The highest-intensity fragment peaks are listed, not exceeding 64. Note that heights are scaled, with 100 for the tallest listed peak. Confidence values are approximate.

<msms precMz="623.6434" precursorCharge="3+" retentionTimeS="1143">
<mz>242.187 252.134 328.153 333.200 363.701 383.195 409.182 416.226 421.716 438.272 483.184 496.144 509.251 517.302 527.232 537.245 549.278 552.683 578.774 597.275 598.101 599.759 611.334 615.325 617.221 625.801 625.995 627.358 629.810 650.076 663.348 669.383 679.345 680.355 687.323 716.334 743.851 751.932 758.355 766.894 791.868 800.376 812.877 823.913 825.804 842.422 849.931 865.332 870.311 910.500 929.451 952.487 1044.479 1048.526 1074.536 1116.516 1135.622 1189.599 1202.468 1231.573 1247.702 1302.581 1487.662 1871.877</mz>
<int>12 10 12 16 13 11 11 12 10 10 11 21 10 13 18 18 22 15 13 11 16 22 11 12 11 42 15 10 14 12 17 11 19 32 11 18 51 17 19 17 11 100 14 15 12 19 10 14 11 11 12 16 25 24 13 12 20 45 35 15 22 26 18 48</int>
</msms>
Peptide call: [Carbamidomethyl]-IVLGQEQDSYGGKFDR
How sure: about even
Identified fragments: a2 242.187, y7^2 421.716, y6 679.345, b6-NH3 680.355, y14-NH3^2 791.868, y14^2 800.376, y7 842.422, y8 929.451, y9 1044.479

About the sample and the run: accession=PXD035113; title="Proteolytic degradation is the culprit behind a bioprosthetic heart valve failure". Sample species: Homo sapiens. Enzymatic digestion was performed using trypsin. The instrument used was maXis.